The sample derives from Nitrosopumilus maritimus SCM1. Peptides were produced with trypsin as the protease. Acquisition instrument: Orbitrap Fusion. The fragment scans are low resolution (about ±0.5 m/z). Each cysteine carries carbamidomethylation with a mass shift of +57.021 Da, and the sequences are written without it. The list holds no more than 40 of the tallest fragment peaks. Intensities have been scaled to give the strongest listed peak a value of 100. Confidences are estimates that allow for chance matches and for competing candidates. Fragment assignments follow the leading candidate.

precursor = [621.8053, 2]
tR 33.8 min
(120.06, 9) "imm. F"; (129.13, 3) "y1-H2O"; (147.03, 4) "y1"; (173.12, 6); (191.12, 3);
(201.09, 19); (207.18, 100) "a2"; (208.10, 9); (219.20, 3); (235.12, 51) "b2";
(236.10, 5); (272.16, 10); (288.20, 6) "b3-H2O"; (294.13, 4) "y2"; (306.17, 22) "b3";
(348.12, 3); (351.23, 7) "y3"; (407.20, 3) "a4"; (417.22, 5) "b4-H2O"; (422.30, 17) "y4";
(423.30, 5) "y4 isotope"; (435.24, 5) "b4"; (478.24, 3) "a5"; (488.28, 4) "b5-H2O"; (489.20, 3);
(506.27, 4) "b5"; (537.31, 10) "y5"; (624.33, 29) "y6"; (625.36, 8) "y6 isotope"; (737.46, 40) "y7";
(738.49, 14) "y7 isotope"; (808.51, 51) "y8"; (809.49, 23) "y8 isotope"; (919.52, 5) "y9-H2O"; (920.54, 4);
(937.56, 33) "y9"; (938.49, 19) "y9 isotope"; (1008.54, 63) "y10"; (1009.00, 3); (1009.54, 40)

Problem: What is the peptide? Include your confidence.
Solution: SFAEALSDAGFK - 0.99